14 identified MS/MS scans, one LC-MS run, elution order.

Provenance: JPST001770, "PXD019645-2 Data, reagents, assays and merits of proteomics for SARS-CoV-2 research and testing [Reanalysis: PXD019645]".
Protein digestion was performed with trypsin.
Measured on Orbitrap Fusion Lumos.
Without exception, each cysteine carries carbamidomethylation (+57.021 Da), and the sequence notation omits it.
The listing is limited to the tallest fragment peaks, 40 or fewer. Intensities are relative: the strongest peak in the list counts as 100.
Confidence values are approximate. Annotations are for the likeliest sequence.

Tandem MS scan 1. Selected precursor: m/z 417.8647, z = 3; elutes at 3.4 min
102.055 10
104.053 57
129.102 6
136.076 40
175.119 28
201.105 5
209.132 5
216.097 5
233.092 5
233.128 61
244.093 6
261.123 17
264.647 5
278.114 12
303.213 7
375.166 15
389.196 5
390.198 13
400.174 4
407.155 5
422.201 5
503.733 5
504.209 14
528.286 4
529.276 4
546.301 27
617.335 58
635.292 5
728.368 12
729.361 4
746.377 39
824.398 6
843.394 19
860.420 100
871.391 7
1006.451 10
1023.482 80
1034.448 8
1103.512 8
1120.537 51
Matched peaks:
| m/z | ion |
|---|---|
| 175.119 | y1 |
| 303.213 | y2 |
| 209.132 | y3++ |
| 546.301 | y4 |
| 617.335 | y5 |
| 746.377 | y6 |
| 860.420 | y7 |
| 1023.482 | y8 |
| 1120.537 | y9 |
| 528.286 | y4-H2O |
| 529.276 | y4-NH3 |
| 264.647 | y4-H2O++ |
| 728.368 | y6-H2O |
| 843.394 | y7-NH3 |
| 422.201 | y7-NH3++ |
| 1006.451 | y8-NH3 |
| 503.733 | y8-NH3++ |
| 1103.512 | y9-NH3 |
| 201.105 | a2 |
| 216.097 | internal NE-CO |
| 233.128 | internal PY-CO |
| 244.093 | internal NE |
| 261.123 | internal PY |
| 278.114 | internal YN |
| 375.166 | internal PYN |
| 407.155 | internal YNE |
| 504.209 | internal PYNE |
| 102.055 | immonium E |
| 104.053 | immonium M |
| 136.076 | immonium Y |
Suggested sequence: MPYNEAENKR
Confidence: 99%
Competing matches: none close
Modifications: none
Precursor mass error: +0.7 ppm
Matched intensity: 92%
Bonds covered: 9 of 9
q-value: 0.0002

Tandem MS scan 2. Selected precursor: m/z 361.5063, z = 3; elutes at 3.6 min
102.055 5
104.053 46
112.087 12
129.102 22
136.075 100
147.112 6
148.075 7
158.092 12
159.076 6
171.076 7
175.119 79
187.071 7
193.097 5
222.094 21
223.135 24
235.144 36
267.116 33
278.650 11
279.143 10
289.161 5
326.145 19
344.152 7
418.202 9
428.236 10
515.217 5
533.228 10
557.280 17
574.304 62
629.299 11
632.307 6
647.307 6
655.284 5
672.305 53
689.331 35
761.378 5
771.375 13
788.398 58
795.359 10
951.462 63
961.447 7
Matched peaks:
| m/z | ion |
|---|---|
| 175.119 | y1 |
| 223.135 | y3++ |
| 574.304 | y4 |
| 689.331 | y5 |
| 788.398 | y6 |
| 951.462 | y7 |
| 158.092 | y1-NH3 |
| 428.236 | y3-NH3 |
| 557.280 | y4-NH3 |
| 278.650 | y4-H2O++ |
| 279.143 | y4-NH3++ |
| 672.305 | y5-NH3 |
| 771.375 | y6-NH3 |
| 267.116 | a2 |
| 515.217 | internal DENR |
| 102.055 | immonium E |
| 104.053 | immonium M |
| 112.087 | immonium R-NH3 |
| 136.075 | immonium Y |
Suggested sequence: MYVDENRR
Confidence: 99%
Competing matches: none close
Modifications: none
Precursor mass error: -0.4 ppm
Matched intensity: 75%
Bonds covered: 6 of 7
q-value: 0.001

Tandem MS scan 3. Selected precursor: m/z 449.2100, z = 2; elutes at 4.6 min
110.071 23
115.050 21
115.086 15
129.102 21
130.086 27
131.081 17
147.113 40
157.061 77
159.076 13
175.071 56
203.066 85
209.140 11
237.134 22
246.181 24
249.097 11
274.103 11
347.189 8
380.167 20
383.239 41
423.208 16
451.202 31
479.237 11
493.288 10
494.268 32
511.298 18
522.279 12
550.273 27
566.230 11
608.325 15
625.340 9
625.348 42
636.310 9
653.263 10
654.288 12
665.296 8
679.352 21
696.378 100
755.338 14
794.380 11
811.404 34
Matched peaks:
| m/z | ion |
|---|---|
| 147.113 | y1 |
| 347.189 | y3 |
| 494.268 | y4 |
| 654.288 | y5 |
| 755.338 | y6 |
| 129.102 | y1-H2O |
| 130.086 | y1-NH3 |
| 115.086 | a2 |
Suggested sequence: AATCFAEK
Confidence: 90%
Competing matches: none close
Modifications: only the fixed ones
Precursor mass error: -0.8 ppm
Matched intensity: 17%
Bonds covered: 5 of 7
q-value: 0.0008

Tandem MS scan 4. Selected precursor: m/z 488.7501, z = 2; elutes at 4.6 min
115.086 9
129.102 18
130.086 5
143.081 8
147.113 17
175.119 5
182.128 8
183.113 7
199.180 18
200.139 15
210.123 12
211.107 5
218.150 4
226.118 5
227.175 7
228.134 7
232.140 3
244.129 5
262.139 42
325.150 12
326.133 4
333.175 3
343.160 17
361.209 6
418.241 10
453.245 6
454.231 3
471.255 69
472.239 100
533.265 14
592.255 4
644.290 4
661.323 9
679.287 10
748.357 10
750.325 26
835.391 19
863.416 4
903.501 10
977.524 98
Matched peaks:
| m/z | ion |
|---|---|
| 147.113 | y1 |
| 218.150 | y2 |
| 333.175 | y3 |
| 592.255 | y6 |
| 679.287 | y7 |
| 750.325 | y8 |
| 863.416 | y9 |
| 227.175 | b2 |
| 129.102 | y1-H2O |
| 130.086 | y1-NH3 |
| 200.139 | y2-H2O |
| 199.180 | a2 |
Suggested sequence: LLASGSDDAK
Confidence: 99%
Competing matches: none close
Modifications: none
Precursor mass error: -1.7 ppm
Matched intensity: 21%
Bonds covered: 7 of 9
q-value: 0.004

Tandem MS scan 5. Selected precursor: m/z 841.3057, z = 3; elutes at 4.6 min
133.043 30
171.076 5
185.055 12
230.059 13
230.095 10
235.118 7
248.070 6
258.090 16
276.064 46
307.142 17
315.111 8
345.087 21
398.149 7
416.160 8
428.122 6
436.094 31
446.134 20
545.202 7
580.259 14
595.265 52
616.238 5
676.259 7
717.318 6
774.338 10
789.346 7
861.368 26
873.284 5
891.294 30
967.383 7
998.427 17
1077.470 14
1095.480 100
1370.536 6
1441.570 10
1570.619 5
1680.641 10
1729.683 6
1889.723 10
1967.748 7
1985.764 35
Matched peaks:
| m/z | ion |
|---|---|
| 307.142 | y2 |
| 580.259 | y4 |
| 717.318 | y5 |
| 774.338 | y6 |
| 861.368 | y7 |
| 998.427 | y8 |
| 1095.480 | y9 |
| 1370.536 | y11 |
| 1441.570 | y12 |
| 1570.619 | y13 |
| 1985.764 | y17 |
| 276.064 | b2 |
| 436.094 | b3 |
| 1077.470 | y9-H2O |
| 1967.748 | y17-H2O |
| 133.043 | a1 |
| 248.070 | a2 |
| 230.095 | internal PC-CO |
| 235.118 | internal PH |
| 258.090 | internal PC |
| 315.111 | internal PCG |
| 416.160 | internal TPCG |
| 545.202 | internal PCGTE |
| 616.238 | internal PCGTEA |
| 676.259 | internal PHSGHC |
Suggested sequence: CDCTPCGTEACDPHSGHCLCK
Confidence: 99%
Competing matches: none close
Modifications: only the fixed ones
Precursor mass error: -2.2 ppm
Matched intensity: 68%
Bonds covered: 13 of 20
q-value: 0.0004

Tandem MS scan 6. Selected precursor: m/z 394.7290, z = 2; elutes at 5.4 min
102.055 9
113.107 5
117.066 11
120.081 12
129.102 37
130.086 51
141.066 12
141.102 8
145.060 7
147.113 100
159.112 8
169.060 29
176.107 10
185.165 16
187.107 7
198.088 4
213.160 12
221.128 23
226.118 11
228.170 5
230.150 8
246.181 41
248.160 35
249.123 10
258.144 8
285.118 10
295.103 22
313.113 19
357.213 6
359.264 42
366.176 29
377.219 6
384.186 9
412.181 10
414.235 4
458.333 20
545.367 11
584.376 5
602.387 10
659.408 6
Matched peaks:
| m/z | ion |
|---|---|
| 147.113 | y1 |
| 246.181 | y2 |
| 359.264 | y3 |
| 458.333 | y4 |
| 545.367 | y5 |
| 602.387 | y6 |
| 659.408 | y7 |
| 129.102 | y1-H2O |
| 130.086 | y1-NH3 |
| 228.170 | y2-H2O |
| 584.376 | y6-H2O |
| 169.060 | b2-H2O |
| 313.113 | b4-H2O |
| 412.181 | b5-H2O |
| 102.055 | a1 |
| 117.066 | internal GS-CO |
| 145.060 | internal GS |
| 159.112 | internal SV-CO |
| 185.165 | internal VL-CO |
| 187.107 | internal SV |
| 213.160 | internal VL |
| 357.213 | internal GSVL |
Suggested sequence: EGGSVLVK
Confidence: 99%
Competing matches: none close
Modifications: none
Precursor mass error: -0.7 ppm
Matched intensity: 67%
Bonds covered: 7 of 7
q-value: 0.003

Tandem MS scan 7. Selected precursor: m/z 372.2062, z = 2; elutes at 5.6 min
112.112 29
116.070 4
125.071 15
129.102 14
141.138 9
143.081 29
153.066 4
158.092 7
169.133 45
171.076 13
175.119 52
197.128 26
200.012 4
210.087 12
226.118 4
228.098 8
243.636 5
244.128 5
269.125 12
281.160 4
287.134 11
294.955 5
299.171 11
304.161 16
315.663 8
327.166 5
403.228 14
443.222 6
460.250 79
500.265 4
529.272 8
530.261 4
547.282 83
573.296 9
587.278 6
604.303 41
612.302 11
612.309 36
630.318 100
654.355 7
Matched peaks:
| m/z | ion |
|---|---|
| 403.228 | y5 |
| 460.250 | y6 |
| 547.282 | y7 |
| 197.128 | b2 |
| 129.102 | y1-H2O |
| 244.128 | y3-NH3 |
| 443.222 | y6-NH3 |
| 529.272 | y7-H2O |
| 530.261 | y7-NH3 |
| 169.133 | a2 |
| 287.134 | internal SGAA |
Suggested sequence: VPSGAAGGK
Confidence: 90%
Competing matches: none close
Modifications: none
Precursor mass error: +0.7 ppm
Matched intensity: 39%
Bonds covered: 3 of 8
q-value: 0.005

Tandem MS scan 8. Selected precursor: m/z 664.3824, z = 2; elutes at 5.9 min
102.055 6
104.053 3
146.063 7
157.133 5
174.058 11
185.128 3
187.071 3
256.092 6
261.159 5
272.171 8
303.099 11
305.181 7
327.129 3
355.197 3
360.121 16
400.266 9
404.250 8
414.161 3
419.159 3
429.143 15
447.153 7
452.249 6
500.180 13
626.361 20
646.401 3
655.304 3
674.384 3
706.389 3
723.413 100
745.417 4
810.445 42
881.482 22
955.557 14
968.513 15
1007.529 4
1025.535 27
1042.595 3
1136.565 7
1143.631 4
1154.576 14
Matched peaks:
| m/z | ion |
|---|---|
| 674.384 | y7 |
| 745.417 | y8 |
| 955.557 | y10 |
| 1042.595 | y11 |
| 1143.631 | y12 |
| 185.128 | b2 |
| 355.197 | b4-H2O |
| 452.249 | b5-H2O |
| 157.133 | a2 |
Suggested sequence: AITSPLAAGSKPSK
Confidence: 90%
Competing matches: none close
Modifications: none
Precursor mass error: -0.4 ppm
Matched intensity: 10%
Bonds covered: 5 of 13
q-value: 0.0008

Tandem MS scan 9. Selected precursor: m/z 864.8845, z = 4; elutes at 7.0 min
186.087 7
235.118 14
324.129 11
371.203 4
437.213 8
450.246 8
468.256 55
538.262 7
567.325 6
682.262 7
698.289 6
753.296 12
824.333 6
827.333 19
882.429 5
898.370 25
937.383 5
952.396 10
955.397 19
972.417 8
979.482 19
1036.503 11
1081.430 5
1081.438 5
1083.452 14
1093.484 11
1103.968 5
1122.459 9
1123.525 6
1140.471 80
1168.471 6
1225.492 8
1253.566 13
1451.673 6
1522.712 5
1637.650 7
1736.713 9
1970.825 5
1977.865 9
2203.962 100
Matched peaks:
| m/z | ion |
|---|---|
| 371.203 | y3 |
| 468.256 | y4 |
| 567.325 | y5 |
| 882.429 | y8 |
| 979.482 | y9 |
| 1036.503 | y10 |
| 1123.525 | y11 |
| 1451.673 | y14 |
| 1522.712 | y15 |
| 1977.865 | y19 |
| 2203.962 | y21 |
| 324.129 | b3 |
| 437.213 | b4 |
| 538.262 | b5 |
| 698.289 | b6 |
| 827.333 | b7 |
| 898.370 | b8 |
| 955.397 | b9 |
| 1083.452 | b10 |
| 1140.471 | b11 |
| 1253.566 | b12 |
| 450.246 | y4-H2O |
| 1093.484 | y21-H2O++ |
| 937.383 | b9-H2O |
| 1122.459 | b11-H2O |
| 186.087 | internal GQ |
| 235.118 | internal PH |
| 682.262 | internal PEGTCH |
Suggested sequence: DAHLTCEAGQGIPEGTCHAAQESGPGEEVPHSK
Confidence: 99%
Competing matches: none close
Modifications: only the fixed ones
Precursor mass error: -0.5 ppm
Matched intensity: 85%
Bonds covered: 20 of 32
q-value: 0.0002

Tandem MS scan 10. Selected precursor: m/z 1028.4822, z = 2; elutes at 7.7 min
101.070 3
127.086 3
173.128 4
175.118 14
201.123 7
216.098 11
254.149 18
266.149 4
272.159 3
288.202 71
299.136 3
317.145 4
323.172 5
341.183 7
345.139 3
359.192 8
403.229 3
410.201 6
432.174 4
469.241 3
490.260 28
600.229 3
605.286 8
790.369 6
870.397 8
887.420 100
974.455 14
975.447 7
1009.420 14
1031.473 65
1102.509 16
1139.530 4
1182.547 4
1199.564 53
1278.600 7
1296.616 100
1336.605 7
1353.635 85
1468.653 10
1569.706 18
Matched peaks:
| m/z | ion |
|---|---|
| 175.118 | y1 |
| 288.202 | y2 |
| 403.229 | y3 |
| 490.260 | y4 |
| 605.286 | y5 |
| 790.369 | y7 |
| 887.420 | y8 |
| 974.455 | y9 |
| 1031.473 | y10 |
| 1102.509 | y11 |
| 1199.564 | y12 |
| 1296.616 | y13 |
| 1353.635 | y14 |
| 1468.653 | y15 |
| 1569.706 | y16 |
| 272.159 | b3 |
| 359.192 | b4 |
| 870.397 | y8-NH3 |
| 1278.600 | y13-H2O |
| 1336.605 | y14-NH3 |
| 254.149 | b3-H2O |
| 341.183 | b4-H2O |
| 469.241 | b5-H2O |
| 173.128 | internal SL-CO |
| 201.123 | internal SL |
| 216.098 | internal SQ |
| 266.149 | internal PPA |
| 299.136 | internal GSPG |
| 317.145 | internal SQT |
| 323.172 | internal GPPA |
| 345.139 | internal QTD |
| 410.201 | internal PPAGS |
| 432.174 | internal SQTD |
| 600.229 | internal PGQDSD |
| 101.070 | immonium Q |
Suggested sequence: ASLSQTDGPPAGSPGQDSDLR
Confidence: 99%
Competing matches: none close
Modifications: none
Precursor mass error: -0.3 ppm
Matched intensity: 96%
Bonds covered: 17 of 20
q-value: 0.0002

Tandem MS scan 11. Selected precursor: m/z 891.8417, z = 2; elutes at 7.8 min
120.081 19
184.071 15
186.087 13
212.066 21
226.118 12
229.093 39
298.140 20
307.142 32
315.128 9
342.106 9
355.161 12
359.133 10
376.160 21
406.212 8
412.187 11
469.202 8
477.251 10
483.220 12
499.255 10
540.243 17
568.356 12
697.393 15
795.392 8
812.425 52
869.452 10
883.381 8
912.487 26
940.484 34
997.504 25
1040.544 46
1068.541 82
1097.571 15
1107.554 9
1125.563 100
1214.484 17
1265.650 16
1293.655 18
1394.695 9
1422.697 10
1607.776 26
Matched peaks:
| m/z | ion |
|---|---|
| 307.142 | y2 |
| 406.212 | y3 |
| 477.251 | y4 |
| 229.093 | b2 |
| 376.160 | b3 |
| 883.381 | y7-CH4SO |
| 1214.484 | y10-CH4SO |
| 212.066 | b2-NH3 |
| 359.133 | b3-NH3 |
| 120.081 | immonium F |
Suggested sequence: NNFESEDYCM[Oxidation]AVCK
Confidence: 90%
Competing matches: none close
Modifications: oxidation on M10
Precursor mass error: -0.4 ppm
Matched intensity: 22%
Bonds covered: 5 of 13
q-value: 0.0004
Likely also present: RLQGLEDGAGAGPAENAAS, 2+, precursor 892.43. Ions: b5 568.356, b6 697.393, b7 812.425, b9 940.484, b10 997.504, b11 1068.541, b12 1125.563, b14 1293.655, b15 1422.697, b17 1607.776

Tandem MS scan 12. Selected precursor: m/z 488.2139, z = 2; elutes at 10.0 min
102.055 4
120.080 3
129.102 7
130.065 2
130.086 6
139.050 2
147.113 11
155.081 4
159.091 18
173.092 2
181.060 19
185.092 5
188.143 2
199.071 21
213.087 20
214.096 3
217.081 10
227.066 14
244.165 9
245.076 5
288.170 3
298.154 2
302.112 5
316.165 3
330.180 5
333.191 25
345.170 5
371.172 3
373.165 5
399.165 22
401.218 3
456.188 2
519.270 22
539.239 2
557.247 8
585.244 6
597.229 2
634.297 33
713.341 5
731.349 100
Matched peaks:
| m/z | ion |
|---|---|
| 147.113 | y1 |
| 333.191 | y2 |
| 519.270 | y3 |
| 634.297 | y4 |
| 731.349 | y5 |
| 245.076 | b2 |
| 129.102 | y1-H2O |
| 130.086 | y1-NH3 |
| 316.165 | y2-NH3 |
| 713.341 | y5-H2O |
| 227.066 | b2-H2O |
| 102.055 | a1 |
| 217.081 | a2 |
| 185.092 | internal DP-CO |
| 213.087 | internal DP |
| 302.112 | internal DW |
| 345.170 | internal WW-CO |
| 373.165 | internal WW |
| 399.165 | internal PDW |
| 585.244 | internal PDWW |
| 159.091 | immonium W |
Suggested sequence: EDPDWWK
Confidence: 99%
Competing matches: none close
Modifications: none
Precursor mass error: -0.2 ppm
Matched intensity: 78%
Bonds covered: 5 of 6
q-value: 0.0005

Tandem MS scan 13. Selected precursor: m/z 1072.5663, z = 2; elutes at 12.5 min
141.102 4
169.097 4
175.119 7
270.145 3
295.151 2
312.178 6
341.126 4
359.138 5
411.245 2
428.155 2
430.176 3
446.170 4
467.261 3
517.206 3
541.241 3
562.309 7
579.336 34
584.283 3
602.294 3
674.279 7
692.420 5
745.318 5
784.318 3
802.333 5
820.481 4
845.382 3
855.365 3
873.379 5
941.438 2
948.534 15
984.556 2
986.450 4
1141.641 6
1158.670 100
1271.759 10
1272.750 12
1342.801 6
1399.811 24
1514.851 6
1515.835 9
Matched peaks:
| m/z | ion |
|---|---|
| 175.119 | y1 |
| 312.178 | y2 |
| 411.245 | y3 |
| 579.336 | y5 |
| 692.420 | y6 |
| 820.481 | y7 |
| 948.534 | y9 |
| 1158.670 | y11 |
| 1271.759 | y12 |
| 1342.801 | y13 |
| 1399.811 | y14 |
| 1514.851 | y15 |
| 169.097 | b2 |
| 270.145 | b3 |
| 430.176 | b4 |
| 517.206 | b5 |
| 745.318 | b7 |
| 802.333 | b8 |
| 873.379 | b9 |
| 986.450 | b10 |
| 295.151 | y2-NH3 |
| 562.309 | y5-NH3 |
| 1141.641 | y11-NH3 |
| 784.318 | b8-H2O |
| 855.365 | b9-H2O |
| 141.102 | a2 |
| 845.382 | a9 |
| 341.126 | internal PTC-H2O |
| 359.138 | internal PTC |
| 446.170 | internal PTCS |
| 467.261 | internal PLGAQ |
| 674.279 | internal PTCSLD |
Suggested sequence: APTCSLDGALPLGAQIPAVHR
Confidence: 99%
Competing matches: none close
Modifications: only the fixed ones
Precursor mass error: -1.3 ppm
Matched intensity: 89%
Bonds covered: 16 of 20
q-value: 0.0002

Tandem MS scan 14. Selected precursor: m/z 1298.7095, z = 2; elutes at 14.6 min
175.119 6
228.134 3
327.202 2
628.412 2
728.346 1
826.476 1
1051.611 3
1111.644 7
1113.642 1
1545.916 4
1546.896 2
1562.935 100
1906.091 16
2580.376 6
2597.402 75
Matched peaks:
| m/z | ion |
|---|---|
| 175.119 | y1 |
| 628.412 | y5 |
| 1111.644 | y10 |
| 1562.935 | y14 |
| 228.134 | b2 |
| 327.202 | b3 |
| 826.476 | y7-H2O |
| 1545.916 | y14-NH3 |
Suggested sequence: INVYSDLNDPVVRPLGSENLLLR
Confidence: 90%
Competing matches: none close
Modifications: none
Precursor mass error: +0.9 ppm
Matched intensity: 55%
Bonds covered: 6 of 22
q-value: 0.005